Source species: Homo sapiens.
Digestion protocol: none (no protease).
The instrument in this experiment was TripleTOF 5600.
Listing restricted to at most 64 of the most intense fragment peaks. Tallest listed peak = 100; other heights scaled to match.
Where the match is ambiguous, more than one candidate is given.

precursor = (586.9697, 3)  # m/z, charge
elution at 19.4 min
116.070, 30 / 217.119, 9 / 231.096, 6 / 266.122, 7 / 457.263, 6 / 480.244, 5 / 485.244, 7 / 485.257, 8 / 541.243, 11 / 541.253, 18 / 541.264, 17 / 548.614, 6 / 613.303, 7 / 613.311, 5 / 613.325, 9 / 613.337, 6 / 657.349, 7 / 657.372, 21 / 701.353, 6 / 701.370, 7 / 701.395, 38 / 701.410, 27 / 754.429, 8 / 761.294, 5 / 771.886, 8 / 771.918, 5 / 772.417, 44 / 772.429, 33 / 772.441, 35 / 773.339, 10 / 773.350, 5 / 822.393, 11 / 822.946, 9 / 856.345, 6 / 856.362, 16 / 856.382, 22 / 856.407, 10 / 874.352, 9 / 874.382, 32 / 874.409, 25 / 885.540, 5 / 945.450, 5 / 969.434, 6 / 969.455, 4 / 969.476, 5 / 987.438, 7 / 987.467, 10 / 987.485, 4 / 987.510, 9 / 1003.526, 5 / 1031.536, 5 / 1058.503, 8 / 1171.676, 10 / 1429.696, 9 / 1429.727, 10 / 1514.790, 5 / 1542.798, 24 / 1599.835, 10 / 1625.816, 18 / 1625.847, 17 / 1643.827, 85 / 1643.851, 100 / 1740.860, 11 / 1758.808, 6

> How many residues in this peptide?
Residues: 16.

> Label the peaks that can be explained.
{"1643.827": "b15+", "701.395": "y6+", "772.429": "y7+", "874.382": "b8+", "116.070": "y1+", "1542.798": "b14+", "856.382": "b8-H2O+", "1625.816": "b15-H2O+", "773.339": "b7+", "987.467": "b9+", "1429.696": "b13+", "217.119": "y2+", "1058.503": "b10+", "771.886": "b14++", "485.257": "b4+", "754.429": "y7-H2O+", "485.244": "b9-H2O++", "266.122": "int HQ", "613.311": "b5+", "1514.790": "a14+", "969.455": "b9-H2O+"}

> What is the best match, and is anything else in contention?
LSFHQGCTIASQRLTP, 0.99

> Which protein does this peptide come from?
CD70 antigen (CD70, P32970), residues 145 to 160.

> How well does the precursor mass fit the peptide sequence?
Since the calculated m/z is 586.9700, the error works out to -0.6 ppm.

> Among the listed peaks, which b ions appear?
b4, b5, b7, b8, b9, b10, b13, b14 and b15.

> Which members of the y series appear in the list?
y1, y2, y6 and y7.